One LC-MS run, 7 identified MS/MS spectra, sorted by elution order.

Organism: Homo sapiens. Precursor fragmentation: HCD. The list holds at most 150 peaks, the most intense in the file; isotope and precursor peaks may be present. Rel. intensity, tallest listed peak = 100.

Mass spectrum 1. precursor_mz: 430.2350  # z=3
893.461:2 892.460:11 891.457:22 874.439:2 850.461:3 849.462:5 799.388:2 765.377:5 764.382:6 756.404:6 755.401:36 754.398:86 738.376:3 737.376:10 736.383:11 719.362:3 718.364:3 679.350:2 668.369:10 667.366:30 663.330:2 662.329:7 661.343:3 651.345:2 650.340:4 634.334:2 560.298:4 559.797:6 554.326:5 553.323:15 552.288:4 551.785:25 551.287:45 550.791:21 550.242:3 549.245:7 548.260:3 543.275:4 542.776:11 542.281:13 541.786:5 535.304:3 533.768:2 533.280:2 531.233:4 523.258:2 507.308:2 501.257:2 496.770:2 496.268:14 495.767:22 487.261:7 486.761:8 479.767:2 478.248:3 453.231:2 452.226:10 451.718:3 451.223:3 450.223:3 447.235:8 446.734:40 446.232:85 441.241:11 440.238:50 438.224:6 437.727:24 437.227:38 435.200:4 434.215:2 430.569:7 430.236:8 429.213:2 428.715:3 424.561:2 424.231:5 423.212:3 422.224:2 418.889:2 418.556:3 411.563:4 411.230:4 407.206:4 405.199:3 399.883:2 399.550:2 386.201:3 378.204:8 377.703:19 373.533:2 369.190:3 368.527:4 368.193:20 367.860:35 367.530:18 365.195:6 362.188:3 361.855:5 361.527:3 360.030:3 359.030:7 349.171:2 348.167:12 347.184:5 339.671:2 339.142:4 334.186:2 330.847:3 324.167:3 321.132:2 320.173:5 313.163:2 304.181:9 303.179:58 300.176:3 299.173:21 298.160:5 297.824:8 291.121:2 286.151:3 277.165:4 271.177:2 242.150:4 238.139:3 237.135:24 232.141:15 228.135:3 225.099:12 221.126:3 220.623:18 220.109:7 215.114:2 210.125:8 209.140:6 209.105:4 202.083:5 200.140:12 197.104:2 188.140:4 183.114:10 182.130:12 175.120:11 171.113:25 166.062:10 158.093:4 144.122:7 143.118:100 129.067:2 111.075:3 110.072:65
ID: GLQVHSNLHAGR (secure, 99%)
Order taken from the database: none
Identified fragments: 175.120 y1, 232.141 y2, 303.179 y3, 440.238 y4, 220.623 y4^2, 553.323 y5, 277.165 y5^2, 667.366 y6, 334.186 y6^2, 754.398 y7, 377.703 y7^2, 891.457 y8, 446.232 y8^2, 495.767 y9^2, 330.847 y9^3, 559.797 y10^2, 373.533 y10^3, 411.230 y11^3, 171.113 b2, 299.173 b3, 535.304 b5, 736.383 b7, 849.462 b8, 158.093 y1-NH3, 215.114 y2-NH3, 286.151 y3-NH3, 423.212 y4-NH3, 650.340 y6-NH3, 737.376 y7-NH3, 369.190 y7-NH3^2, 874.439 y8-NH3, 437.227 y8-H2O^2, 486.761 y9-H2O^2, 550.791 y10-H2O^2, 551.287 y10-NH3^2, 718.364 b7-H2O, 143.118 a2, 271.177 a3, 507.308 a5, 424.231 prec-H2O^3, 430.236 prec^3, 129.067 internal-AG, 197.104 internal-HS-CO, 200.140 internal-QV-CO, 202.083 internal-SN, 209.105 internal-HA, 209.140 internal-VH-CO, 225.099 internal-HS, 228.135 internal-QV, 237.135 internal-VH, 242.150 internal-LQ, 321.132 internal-HSN-H2O, 324.167 internal-VHS, 339.142 internal-HSN, 365.195 internal-QVH, 452.226 internal-QVHS, 110.072 imm H, 111.075 imm H M+1, 144.122 a2 M+1, 221.126 y4^2 M+1, 238.139 internal-VH M+1, 300.176 b3 M+1, 304.181 y3 M+1, 378.204 y7^2 M+1, 411.563 y11^3 M+1, 430.569 prec^3 M+1, 437.727 y8-H2O^2 M+1, 441.241 y4 M+1, 446.734 y8^2 M+1, 447.235 y8^2 M+2, 453.231 internal-QVHS M+1, 487.261 y9-H2O^2 M+1, 496.268 y9^2 M+1, 496.770 y9^2 M+2, 551.785 y10-NH3^2 M+1, 552.288 y10-NH3^2 M+2, 554.326 y5 M+1, 560.298 y10^2 M+1, 651.345 y6-NH3 M+1, 668.369 y6 M+1, 719.362 b7-H2O M+1, 738.376 y7-NH3 M+1, 755.401 y7 M+1, 756.404 y7 M+2, 850.461 b8 M+1, 892.460 y8 M+1, 893.461 y8 M+2

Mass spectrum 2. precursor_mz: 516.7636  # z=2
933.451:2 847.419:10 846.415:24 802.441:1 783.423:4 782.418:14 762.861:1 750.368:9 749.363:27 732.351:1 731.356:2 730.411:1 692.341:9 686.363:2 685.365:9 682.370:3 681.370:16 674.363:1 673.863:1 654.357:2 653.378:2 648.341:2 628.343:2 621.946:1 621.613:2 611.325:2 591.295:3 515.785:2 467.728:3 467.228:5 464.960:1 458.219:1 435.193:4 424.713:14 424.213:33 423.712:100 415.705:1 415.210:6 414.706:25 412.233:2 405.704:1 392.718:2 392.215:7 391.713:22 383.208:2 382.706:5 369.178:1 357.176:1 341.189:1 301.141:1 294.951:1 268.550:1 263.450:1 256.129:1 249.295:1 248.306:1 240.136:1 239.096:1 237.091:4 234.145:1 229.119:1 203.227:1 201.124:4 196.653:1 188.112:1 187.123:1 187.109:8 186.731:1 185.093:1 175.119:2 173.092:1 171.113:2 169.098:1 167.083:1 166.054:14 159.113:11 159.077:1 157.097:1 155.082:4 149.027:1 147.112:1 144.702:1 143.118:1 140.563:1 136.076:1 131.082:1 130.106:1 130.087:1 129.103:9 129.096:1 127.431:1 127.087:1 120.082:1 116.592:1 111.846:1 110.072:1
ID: VSPGTRPTAM(+15.99) (secure, 99%)
Order taken from the database: P7-T8
Identified fragments: 166.054 y1, 237.091 y2, 435.193 y4, 591.295 y5, 692.341 y6, 749.363 y7, 846.415 y8, 423.712 y8^2, 933.451 y9, 467.228 y9^2, 187.109 b2, 173.092 y2-CH4SO, 628.343 y6-CH4SO, 685.365 y7-CH4SO, 731.356 y7-H2O, 782.418 y8-CH4SO, 391.713 y8-CH4SO^2, 414.706 y8-H2O^2, 458.219 y9-H2O^2, 169.098 b2-H2O, 159.113 a2, 127.087 internal-PG-CO, 131.082 internal-GT-CO, 155.082 internal-PG, 157.097 internal-SP-CO, 159.077 internal-GT, 167.083 internal-SP-H2O, 185.093 internal-SP, 256.129 internal-PGT, 412.233 internal-PGTR, 188.112 b2 M+1, 392.215 y8-CH4SO^2 M+1, 392.718 y8-CH4SO^2 M+2, 415.210 y8-H2O^2 M+1, 424.213 y8^2 M+1, 424.713 y8^2 M+2, 467.728 y9^2 M+1, 686.363 y7-CH4SO M+1, 750.368 y7 M+1, 783.423 y8-CH4SO M+1, 847.419 y8 M+1

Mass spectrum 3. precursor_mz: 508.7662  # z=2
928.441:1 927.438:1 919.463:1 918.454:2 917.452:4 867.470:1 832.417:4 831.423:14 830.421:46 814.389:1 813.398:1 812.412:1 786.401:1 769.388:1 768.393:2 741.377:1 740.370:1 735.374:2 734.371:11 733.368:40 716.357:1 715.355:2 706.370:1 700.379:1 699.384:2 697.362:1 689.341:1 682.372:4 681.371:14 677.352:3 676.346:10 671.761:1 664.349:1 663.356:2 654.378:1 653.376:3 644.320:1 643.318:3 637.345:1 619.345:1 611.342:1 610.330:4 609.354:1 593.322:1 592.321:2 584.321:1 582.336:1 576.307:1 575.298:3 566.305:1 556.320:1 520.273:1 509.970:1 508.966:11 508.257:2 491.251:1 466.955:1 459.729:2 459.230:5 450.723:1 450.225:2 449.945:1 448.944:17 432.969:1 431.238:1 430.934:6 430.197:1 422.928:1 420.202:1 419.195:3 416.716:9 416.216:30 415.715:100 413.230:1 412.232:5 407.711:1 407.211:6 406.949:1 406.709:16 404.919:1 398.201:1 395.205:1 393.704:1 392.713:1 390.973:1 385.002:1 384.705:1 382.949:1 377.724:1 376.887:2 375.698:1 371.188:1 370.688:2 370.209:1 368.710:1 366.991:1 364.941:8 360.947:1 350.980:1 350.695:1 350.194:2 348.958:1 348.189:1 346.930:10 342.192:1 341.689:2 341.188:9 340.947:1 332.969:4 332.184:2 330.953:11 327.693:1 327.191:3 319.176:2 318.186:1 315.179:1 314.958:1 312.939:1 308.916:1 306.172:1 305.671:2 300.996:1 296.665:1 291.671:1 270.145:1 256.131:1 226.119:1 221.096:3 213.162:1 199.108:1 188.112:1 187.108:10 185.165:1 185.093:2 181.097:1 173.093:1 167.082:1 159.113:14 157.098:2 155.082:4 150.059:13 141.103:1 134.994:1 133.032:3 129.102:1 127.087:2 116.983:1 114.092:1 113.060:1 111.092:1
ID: VSPGTRPTAM (probable, 85%) or VSPGTRTPAM (outside chance, 15%)
Order taken from the database: P7-T8
Identified fragments (first sequence): 150.059 y1, 221.096 y2, 419.195 y4, 575.298 y5, 676.346 y6, 733.368 y7, 830.421 y8, 415.715 y8^2, 917.452 y9, 459.230 y9^2, 187.108 b2, 867.470 b9, 715.355 y7-H2O, 812.412 y8-H2O, 813.398 y8-NH3, 406.709 y8-H2O^2, 450.225 y9-H2O^2, 159.113 a2, 127.087 internal-PG-CO, 155.082 internal-PG, 157.098 internal-SP-CO, 167.082 internal-SP-H2O, 173.093 internal-TA, 181.097 internal-PT-H2O, 185.093 internal-SP, 199.108 internal-PT, 256.131 internal-PGT, 270.145 internal-PTA, 315.179 internal-GTR, 412.232 internal-PGTR, 610.330 internal-PGTRPT, 188.112 b2 M+1, 407.211 y8-H2O^2 M+1, 407.711 y8-H2O^2 M+2, 416.216 y8^2 M+1, 416.716 y8^2 M+2, 420.202 y4 M+1, 450.723 y9-H2O^2 M+1, 459.729 y9^2 M+1, 576.307 y5 M+1, 677.352 y6 M+1, 716.357 y7-H2O M+1, 734.371 y7 M+1, 735.374 y7 M+2, 831.423 y8 M+1, 918.454 y9 M+1, 919.463 y9 M+2

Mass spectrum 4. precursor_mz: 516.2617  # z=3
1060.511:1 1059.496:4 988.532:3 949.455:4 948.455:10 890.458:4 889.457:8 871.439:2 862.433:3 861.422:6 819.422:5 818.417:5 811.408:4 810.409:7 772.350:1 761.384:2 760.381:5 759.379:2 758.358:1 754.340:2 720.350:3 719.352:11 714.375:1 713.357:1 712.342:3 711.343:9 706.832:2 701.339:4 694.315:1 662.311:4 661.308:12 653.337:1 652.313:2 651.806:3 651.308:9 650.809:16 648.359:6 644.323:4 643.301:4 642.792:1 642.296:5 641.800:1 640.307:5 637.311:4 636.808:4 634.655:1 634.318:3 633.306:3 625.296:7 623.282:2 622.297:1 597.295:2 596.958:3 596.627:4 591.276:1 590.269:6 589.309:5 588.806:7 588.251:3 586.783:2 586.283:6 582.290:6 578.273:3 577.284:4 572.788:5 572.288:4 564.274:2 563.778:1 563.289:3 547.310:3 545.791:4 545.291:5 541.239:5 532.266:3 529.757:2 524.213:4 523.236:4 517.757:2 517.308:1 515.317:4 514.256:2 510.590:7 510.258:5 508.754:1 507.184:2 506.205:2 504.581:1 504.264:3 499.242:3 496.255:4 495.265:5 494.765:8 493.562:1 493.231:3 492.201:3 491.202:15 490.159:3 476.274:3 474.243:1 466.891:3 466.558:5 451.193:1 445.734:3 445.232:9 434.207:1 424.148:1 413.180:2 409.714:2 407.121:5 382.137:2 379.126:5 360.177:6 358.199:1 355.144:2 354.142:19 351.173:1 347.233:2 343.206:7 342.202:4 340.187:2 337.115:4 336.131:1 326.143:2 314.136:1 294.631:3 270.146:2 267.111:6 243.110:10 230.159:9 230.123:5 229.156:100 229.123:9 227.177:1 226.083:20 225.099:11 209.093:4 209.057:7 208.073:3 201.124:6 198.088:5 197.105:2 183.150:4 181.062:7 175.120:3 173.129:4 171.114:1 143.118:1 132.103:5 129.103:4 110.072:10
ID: QNQSTVAVHSHEPL (secure, 99%)
Order taken from the database: Q1-N2, S10-H11
Identified fragments: 132.103 y1, 229.156 y2, 358.199 y3, 582.290 y5, 719.352 y6, 360.177 y6^2, 818.417 y7, 409.714 y7^2, 889.457 y8, 445.232 y8^2, 988.532 y9, 494.765 y9^2, 545.291 y10^2, 588.806 y11^2, 243.110 b2, 340.187 y3-H2O, 564.274 y5-H2O, 701.339 y6-H2O, 351.173 y6-H2O^2, 871.439 y8-H2O, 644.323 y12-NH3^2, 225.099 b2-H2O, 226.083 b2-NH3, 354.142 b3-NH3, 541.239 b5-H2O, 640.307 b6-H2O, 711.343 b7-H2O, 810.409 b8-H2O, 948.455 b9-NH3, 474.243 b9-H2O^2, 586.283 b11-H2O^2, 650.809 b12-H2O^2, 510.258 prec-H2O^3, 510.590 prec-NH3^3, 143.118 internal-VA-CO, 171.114 internal-VA, 173.129 internal-TV-CO, 201.124 internal-TV, 267.111 internal-HE, 451.193 internal-SHEP, 491.202 internal-HSHE, 110.072 imm H, 230.159 y2 M+1, 355.144 b3-NH3 M+1, 445.734 y8^2 M+1, 492.201 internal-HSHE M+1, 495.265 y9^2 M+1, 545.791 y10^2 M+1, 586.783 b11-H2O^2 M+1, 589.309 y11^2 M+1, 651.308 b12-H2O^2 M+1, 651.806 b12-H2O^2 M+2, 652.313 b12-H2O^2 M+3, 712.342 b7-H2O M+1, 720.350 y6 M+1, 811.408 b8-H2O M+1, 819.422 y7 M+1, 890.458 y8 M+1, 949.455 b9-NH3 M+1

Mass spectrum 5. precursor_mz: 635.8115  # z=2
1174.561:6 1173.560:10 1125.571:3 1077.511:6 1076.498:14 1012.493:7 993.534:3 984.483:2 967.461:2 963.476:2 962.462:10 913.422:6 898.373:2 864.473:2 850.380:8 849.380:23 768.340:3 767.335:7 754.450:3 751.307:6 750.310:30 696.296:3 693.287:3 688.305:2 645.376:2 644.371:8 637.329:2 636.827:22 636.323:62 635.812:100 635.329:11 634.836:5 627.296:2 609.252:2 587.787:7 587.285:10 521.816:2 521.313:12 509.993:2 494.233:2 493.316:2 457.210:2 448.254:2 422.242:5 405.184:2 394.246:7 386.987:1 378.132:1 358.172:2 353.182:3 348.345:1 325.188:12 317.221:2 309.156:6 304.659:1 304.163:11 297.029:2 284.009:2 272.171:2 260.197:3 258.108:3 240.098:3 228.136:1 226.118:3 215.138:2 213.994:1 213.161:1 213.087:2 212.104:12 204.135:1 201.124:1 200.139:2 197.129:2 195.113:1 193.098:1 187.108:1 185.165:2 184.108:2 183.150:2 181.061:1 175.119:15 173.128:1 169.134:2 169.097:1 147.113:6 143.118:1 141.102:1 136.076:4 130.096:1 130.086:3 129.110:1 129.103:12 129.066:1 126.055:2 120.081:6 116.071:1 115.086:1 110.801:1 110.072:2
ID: PPNIVGMEEER (secure, 99%)
Order taken from the database: M7-E9
Identified fragments: 175.119 y1, 304.163 y2, 693.287 y5, 750.310 y6, 849.380 y7, 962.462 y8, 1076.498 y9, 1173.560 y10, 587.285 y10^2, 195.113 b2, 309.156 b3, 422.242 b4, 521.313 b5, 967.461 b9, 394.246 a4, 493.316 a5, 627.296 prec-NH3^2, 635.812 prec^2, 184.108 internal-PN-CO, 185.165 internal-IV-CO, 200.139 internal-NI-CO, 212.104 internal-PN, 213.161 internal-IV, 228.136 internal-NI, 325.188 internal-PNI, 587.787 y10^2 M+1, 751.307 y6 M+1, 850.380 y7 M+1, 1077.511 y9 M+1, 1174.561 y10 M+1

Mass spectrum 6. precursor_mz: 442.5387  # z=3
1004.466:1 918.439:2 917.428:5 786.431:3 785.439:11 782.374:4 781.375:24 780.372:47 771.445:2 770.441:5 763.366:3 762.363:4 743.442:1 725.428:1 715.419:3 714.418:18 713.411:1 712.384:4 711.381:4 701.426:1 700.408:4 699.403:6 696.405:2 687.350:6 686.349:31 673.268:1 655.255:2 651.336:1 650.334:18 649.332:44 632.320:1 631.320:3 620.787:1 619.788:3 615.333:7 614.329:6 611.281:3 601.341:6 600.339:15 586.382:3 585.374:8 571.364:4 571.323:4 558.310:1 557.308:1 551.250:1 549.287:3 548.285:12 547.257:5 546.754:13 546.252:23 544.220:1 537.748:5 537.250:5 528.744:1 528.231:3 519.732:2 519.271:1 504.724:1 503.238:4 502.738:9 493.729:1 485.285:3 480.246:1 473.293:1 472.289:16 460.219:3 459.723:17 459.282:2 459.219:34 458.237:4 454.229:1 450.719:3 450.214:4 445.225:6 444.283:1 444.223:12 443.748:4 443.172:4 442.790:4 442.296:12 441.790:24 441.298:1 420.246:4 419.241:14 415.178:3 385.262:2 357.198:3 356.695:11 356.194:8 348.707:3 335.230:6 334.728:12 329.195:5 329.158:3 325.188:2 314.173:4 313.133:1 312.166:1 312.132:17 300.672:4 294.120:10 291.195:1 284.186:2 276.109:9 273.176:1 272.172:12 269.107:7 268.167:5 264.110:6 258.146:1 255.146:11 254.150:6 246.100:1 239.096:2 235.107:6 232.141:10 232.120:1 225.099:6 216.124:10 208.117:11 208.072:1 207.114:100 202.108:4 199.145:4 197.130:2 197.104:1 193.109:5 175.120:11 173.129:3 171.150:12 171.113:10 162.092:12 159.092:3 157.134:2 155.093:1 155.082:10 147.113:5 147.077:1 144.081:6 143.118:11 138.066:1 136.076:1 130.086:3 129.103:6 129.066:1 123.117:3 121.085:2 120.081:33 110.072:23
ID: SFSSHMTEFPR (secure, 99%)
Order taken from the database: none
Identified fragments: 175.120 y1, 272.172 y2, 419.241 y3, 548.285 y4, 649.332 y5, 780.372 y6, 917.428 y7, 459.219 y7^2, 1004.466 y8, 502.738 y8^2, 546.252 y9^2, 619.788 y10^2, 235.107 b2, 255.146 y2-NH3, 631.320 y5-H2O, 762.363 y6-H2O, 450.214 y7-H2O^2, 493.729 y8-H2O^2, 537.250 y9-H2O^2, 207.114 a2, 197.104 internal-SH-CO, 225.099 internal-SH, 269.107 internal-HM, 294.120 internal-SSH-H2O, 312.132 internal-SSH, 443.172 internal-SSHM, 110.072 imm H, 120.081 imm F, 121.085 imm F M+1, 208.117 a2 M+1, 273.176 y2 M+1, 313.133 internal-SSH M+1, 420.246 y3 M+1, 450.719 y7-H2O^2 M+1, 459.723 y7^2 M+1, 503.238 y8^2 M+1, 537.748 y9-H2O^2 M+1, 546.754 y9^2 M+1, 547.257 y9^2 M+2, 549.287 y4 M+1, 632.320 y5-H2O M+1, 650.334 y5 M+1, 651.336 y5 M+2, 763.366 y6-H2O M+1, 781.375 y6 M+1, 782.374 y6 M+2, 918.439 y7 M+1

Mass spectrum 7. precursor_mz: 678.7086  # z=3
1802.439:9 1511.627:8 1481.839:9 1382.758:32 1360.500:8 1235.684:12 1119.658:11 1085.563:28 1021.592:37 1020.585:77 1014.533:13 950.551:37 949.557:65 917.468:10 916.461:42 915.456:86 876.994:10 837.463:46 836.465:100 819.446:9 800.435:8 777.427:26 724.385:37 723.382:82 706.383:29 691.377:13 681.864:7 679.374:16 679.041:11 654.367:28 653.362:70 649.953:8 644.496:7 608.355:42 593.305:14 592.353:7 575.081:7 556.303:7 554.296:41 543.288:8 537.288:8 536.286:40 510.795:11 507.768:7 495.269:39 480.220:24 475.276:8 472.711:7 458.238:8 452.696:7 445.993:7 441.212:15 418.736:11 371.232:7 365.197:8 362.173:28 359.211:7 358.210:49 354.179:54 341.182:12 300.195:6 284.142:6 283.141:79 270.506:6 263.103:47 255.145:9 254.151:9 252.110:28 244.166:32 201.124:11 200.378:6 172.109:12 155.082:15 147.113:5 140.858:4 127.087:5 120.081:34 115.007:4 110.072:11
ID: PGQASLVFDVALLDLHNPK (secure, 99%)
Order taken from the database: P1-G2
Identified fragments: 147.113 y1, 244.166 y2, 358.210 y3, 495.269 y4, 608.355 y5, 723.382 y6, 836.465 y7, 418.736 y7^2, 949.557 y8, 475.276 y8^2, 1020.585 y9, 510.795 y9^2, 1119.658 y10, 691.377 y12^2, 155.082 b2, 283.141 b3, 354.179 b4, 441.212 b5, 554.296 b6, 653.362 b7, 800.435 b8, 915.456 b9, 1014.533 b10, 1085.563 b11, 341.182 y3-NH3, 819.446 y7-NH3, 536.286 b6-H2O, 127.087 a2, 255.145 a3, 201.124 internal-SL, 252.110 internal-HN, 263.103 internal-FD, 300.195 internal-SLV, 362.173 internal-VFD, 365.197 internal-LHN, 371.232 internal-ASLV, 480.220 internal-DLHN, 110.072 imm H, 120.081 imm F, 284.142 b3 M+1, 359.211 y3 M+1, 537.288 b6-H2O M+1, 654.367 b7 M+1, 724.385 y6 M+1, 837.463 y7 M+1, 916.461 b9 M+1, 917.468 b9 M+2, 1021.592 y9 M+1